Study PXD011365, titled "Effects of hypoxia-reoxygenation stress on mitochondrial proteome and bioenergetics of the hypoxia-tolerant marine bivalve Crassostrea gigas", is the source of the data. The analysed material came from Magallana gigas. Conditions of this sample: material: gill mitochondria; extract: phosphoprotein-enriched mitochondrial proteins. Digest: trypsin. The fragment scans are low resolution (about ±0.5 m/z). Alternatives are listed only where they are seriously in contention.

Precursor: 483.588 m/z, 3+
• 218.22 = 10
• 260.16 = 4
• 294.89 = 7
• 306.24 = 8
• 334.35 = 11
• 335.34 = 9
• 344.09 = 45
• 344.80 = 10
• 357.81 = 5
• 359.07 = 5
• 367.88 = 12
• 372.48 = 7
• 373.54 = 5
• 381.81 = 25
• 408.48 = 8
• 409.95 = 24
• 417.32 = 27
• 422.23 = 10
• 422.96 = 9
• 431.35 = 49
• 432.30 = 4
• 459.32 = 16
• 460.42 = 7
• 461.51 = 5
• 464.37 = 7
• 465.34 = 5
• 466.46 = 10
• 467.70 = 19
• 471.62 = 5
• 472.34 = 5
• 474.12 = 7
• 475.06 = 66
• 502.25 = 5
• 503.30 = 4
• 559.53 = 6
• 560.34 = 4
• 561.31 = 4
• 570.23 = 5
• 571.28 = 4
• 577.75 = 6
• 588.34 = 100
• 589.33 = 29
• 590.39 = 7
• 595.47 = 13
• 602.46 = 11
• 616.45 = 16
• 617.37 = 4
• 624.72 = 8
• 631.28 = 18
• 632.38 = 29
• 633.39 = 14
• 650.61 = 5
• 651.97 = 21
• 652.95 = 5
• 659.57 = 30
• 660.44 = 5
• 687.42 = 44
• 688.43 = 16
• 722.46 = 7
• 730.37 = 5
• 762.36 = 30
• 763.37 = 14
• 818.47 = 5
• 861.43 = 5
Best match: MKLEEMVEQLAK (very high, 99%)
Modified residues: none
Chemical formula: C62H109N15O20S2
Share of listed intensity explained: 58%
Backbone bonds with an ion: 9 of 11
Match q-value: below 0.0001
Stretches of unproven order: L3-E4, Q9-L10
Fragment annotation: y2 (218.22), y4 (459.32), y5 (588.34), y6 (687.42), y6++ (344.09), y7 (818.47), y7++ (409.95), y10++ (595.47), y11++ (659.57), b2 (260.16), b4 (502.25), b5 (631.28), b6 (762.36), b6++ (381.81), b7 (861.43), b7++ (431.35), b10++ (616.45), b11++ (651.97), b7-H2O++ (422.23), y4 isotope (460.42), y5 isotope (589.33), y6 isotope (688.43), b6 isotope (763.37)